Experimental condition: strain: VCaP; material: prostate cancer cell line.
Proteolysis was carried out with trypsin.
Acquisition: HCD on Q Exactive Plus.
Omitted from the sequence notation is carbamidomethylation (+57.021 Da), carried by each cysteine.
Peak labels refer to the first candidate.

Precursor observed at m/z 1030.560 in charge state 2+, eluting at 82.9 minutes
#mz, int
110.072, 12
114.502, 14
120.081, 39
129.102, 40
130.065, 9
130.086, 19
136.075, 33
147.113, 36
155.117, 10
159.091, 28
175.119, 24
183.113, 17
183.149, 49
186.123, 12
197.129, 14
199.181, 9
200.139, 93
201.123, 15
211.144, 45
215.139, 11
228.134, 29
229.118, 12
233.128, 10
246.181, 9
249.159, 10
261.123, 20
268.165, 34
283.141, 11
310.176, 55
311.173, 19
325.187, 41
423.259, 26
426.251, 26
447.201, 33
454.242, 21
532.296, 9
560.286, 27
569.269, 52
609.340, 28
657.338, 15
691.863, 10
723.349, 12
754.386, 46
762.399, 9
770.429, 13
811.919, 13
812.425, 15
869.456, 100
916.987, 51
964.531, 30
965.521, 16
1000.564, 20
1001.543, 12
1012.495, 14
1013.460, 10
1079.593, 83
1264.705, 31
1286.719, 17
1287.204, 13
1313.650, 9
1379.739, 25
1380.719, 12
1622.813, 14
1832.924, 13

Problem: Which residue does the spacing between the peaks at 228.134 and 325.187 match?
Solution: gap=97.053; residue=proline (P); residue mass=97.053

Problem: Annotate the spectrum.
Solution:
| m/z | ion |
|---|---|
| 147.113 | y1 |
| 310.176 | y2 |
| 423.259 | y3 |
| 609.340 | y4 |
| 869.456 | y6 |
| 1079.593 | y8 |
| 1264.705 | y10 |
| 1379.739 | y11 |
| 811.919 | y13²⁺ |
| 916.987 | y15²⁺ |
| 228.134 | b2 |
| 325.187 | b3 |
| 129.102 | y1-H2O |
| 130.086 | y1-NH3 |
| 965.521 | y7-NH3 |
| 964.531 | y16-H2O²⁺ |
| 200.139 | a2 |
| 183.149 | int LP-CO |
| 186.123 | int GK |
| 211.144 | int LP |
| 233.128 | int PY-CO |
| 261.123 | int PY |
| 268.165 | int PLG |
| 447.201 | int PYW |
| 454.242 | int PLGW |
| 560.286 | int IPYW |
| 569.269 | int PLGWD |
| 657.338 | int PIPYW |
| 723.349 | int PYWLY |
| 136.075 | Imm-Y |
| 159.091 | Imm-W |
| 812.425 | y13²⁺ isotope |

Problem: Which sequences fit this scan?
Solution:
#1 NLPLGWDGKPIPYWLYK (prob. 0.99)